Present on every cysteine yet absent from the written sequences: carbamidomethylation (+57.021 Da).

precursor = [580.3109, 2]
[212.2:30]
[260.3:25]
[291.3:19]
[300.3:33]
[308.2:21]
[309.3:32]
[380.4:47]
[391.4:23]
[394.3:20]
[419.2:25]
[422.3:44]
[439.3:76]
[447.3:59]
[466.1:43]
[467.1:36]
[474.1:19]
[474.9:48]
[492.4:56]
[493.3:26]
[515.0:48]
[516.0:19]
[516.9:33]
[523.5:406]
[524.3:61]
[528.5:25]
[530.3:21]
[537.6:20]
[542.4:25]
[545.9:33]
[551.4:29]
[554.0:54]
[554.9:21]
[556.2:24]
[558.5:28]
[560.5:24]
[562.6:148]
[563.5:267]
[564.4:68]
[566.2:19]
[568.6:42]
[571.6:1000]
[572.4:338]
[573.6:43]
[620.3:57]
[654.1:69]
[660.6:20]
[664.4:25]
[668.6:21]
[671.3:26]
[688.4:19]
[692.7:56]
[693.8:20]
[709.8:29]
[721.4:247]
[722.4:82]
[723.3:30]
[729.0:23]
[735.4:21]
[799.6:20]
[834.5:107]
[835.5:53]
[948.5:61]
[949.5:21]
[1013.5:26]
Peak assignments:
212.2 b2
260.3 y2
308.2 b3-H2O
309.3 b3-NH3
391.4 y3
422.3 b4-NH3
439.3 b4
492.4 y4
523.5 y9²⁺
571.6 prec-H2O²⁺
620.3 y5
721.4 y6
722.4 y6+i
834.5 y7
835.5 y7+i
948.5 y8
949.5 y8+i
1013.5 b9
Ranked matches:
* NPNLTQTMLK [99%]
Mods: none; Chemical formula: C49H86N14O16S; Calculated monoisotopic mass: 1158.6067 Da; Intensity explained: 52%; Cleavages seen: 9 of 9; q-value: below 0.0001; Neutral mass: 1158.607 Da

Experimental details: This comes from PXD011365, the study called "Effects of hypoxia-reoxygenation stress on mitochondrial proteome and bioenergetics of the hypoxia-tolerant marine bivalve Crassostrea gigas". In terms of species, the sample is from Magallana gigas. The sample: material: gill mitochondria; extract: phosphoprotein-enriched mitochondrial proteins. Enzymatic digestion was performed using trypsin. Expect fragment mass errors of up to 0.5 m/z.